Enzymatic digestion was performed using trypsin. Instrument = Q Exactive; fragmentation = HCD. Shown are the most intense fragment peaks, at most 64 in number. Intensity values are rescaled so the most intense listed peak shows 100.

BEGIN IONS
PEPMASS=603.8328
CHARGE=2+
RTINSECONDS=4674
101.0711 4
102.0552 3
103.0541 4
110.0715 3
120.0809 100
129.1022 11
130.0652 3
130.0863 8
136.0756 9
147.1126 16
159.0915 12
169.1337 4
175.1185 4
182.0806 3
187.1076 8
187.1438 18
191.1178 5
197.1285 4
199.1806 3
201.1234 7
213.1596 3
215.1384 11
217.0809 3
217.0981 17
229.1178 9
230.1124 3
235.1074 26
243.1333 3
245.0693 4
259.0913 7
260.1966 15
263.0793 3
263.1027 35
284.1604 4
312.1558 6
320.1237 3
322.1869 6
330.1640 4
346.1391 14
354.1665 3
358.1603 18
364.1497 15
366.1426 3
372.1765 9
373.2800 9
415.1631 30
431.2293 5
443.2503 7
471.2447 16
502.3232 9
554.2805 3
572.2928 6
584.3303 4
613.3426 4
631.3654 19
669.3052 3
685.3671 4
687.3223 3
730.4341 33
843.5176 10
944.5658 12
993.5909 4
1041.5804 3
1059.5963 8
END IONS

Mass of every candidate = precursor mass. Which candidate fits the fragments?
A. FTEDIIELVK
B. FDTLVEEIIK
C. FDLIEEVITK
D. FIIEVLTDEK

B
Count of matched b and y ions: 2 for A, 11 for B, 4 for C and 2 for D.

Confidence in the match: 99%
Explained peaks:
ion	m/z
immonium F	120.0809
b2	263.1027
y6	730.4341
a2	235.1074
y5	631.3654
internal TL-CO	187.1438
internal VEE	358.1603
internal LVEE	471.2447
y1	147.1126
y2	260.1966
b3	364.1497
b3-H2O	346.1391
y8	944.5658
y1-H2O	129.1022
internal TL	215.1384
y7	843.5176
internal EEI	372.1765
y4	502.3232
internal VE	229.1178
y3	373.2800
y1-NH3	130.0863
y9	1059.5963
internal VE-CO	201.1234
internal EE	259.0913
internal TLVE	443.2503
internal DTL-H2O	312.1558
internal TL-H2O	197.1285
internal DTL	330.1640
internal LV	213.1596
internal EI	243.1333
internal EEI-H2O	354.1665
immonium E	102.0552
y9-H2O	1041.5804
internal DT	217.0809